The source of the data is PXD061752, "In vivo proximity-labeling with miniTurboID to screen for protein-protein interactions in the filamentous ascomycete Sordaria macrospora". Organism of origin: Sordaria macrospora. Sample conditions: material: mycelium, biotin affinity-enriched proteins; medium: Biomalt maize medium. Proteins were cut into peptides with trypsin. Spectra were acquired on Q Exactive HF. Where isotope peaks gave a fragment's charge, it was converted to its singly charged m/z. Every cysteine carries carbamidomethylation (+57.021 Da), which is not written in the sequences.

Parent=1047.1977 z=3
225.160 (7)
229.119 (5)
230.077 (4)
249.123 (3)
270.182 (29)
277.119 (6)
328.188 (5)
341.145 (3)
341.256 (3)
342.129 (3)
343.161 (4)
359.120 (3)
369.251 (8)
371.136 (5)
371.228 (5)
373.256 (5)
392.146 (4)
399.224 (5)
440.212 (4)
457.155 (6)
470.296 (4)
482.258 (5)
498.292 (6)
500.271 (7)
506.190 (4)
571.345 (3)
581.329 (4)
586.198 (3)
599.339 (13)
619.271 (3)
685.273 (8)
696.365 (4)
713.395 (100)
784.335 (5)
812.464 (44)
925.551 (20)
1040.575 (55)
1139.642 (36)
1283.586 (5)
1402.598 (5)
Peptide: GLVVETPEDDEVVFEDNLVDIVPNEVVR (0.90)
PTMs: none
Formula: C138H219N33O50
Monoisotopic mass: 3138.5609 Da
Mass error: +3.3 ppm
Share of listed intensity explained: 88%
Bonds covered: 10 of 27
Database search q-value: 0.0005
Neutral mass: 3138.571 Da
Residues whose order the peaks leave open: G1-V3, P7-L18, P23-E25, V26-R28
Peaks accounted for: 229.119 = internal-VE | 230.077 = internal-DN | 249.123 = internal-FE-CO | 270.182 = b3 | 277.119 = internal-FE | 328.188 = internal-VVE | 341.145 = internal-PNE | 341.256 = a4 | 342.129 = internal-PED | 343.161 = internal-DNL | 359.120 = internal-EDN | 369.251 = b4 | 373.256 = y3 | 392.146 = internal-FED | 440.212 = internal-VPNE | 457.155 = internal-PEDD | 470.296 = a5 | 498.292 = b5 | 506.190 = internal-FEDN | 571.345 = a6 | 581.329 = b6-H2O | 586.198 = internal-PEDDE | 599.339 = b6 | 685.273 = internal-PEDDEV | 696.365 = y6-NH3 | 713.395 = y6 | 812.464 = y7 | 925.551 = y8 | 1040.575 = y9 | 1139.642 = y10